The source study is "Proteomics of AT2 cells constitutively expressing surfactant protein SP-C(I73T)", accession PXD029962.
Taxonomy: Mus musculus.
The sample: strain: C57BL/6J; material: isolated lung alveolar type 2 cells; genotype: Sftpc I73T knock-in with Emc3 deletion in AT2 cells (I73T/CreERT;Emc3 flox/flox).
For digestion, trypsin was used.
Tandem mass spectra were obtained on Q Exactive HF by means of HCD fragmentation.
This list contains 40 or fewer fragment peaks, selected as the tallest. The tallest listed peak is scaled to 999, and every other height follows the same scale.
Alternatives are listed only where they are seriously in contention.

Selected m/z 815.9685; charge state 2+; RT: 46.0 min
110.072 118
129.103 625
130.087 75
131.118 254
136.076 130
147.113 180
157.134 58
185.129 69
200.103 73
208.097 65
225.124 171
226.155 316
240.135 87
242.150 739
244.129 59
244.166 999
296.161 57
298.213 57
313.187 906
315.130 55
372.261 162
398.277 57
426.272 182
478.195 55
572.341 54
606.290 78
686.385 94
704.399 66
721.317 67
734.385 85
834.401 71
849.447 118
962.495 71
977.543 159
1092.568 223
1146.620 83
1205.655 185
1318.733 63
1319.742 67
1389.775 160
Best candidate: IQALLDKYNAEKPK [99%]
Mods: none
Mass error: +8.2 ppm
Backbone bonds with an ion: 11 of 13
Protein's organism: Mus musculus
Ion assignments:
147.113  y1+
244.166  y2+
372.261  y3+
572.341  y5+
686.385  y6+
849.447  y7+
977.543  y8+
1092.568  y9+
1205.655  y10+
1318.733  y11+
1389.775  y12+
242.150  b2+
313.187  b3+
426.272  b4+
129.103  y1-H2O+
130.087  y1-NH3+
226.155  y2-H2O+
225.124  b2-NH3+
296.161  b3-NH3+
398.277  a4+
157.134  internal AL-CO
185.129  internal AL
200.103  internal QA
244.129  internal DK
298.213  internal ALL
315.130  internal NAE
478.195  internal YNAE
136.076  immonium Y
1319.742  y11+ M+1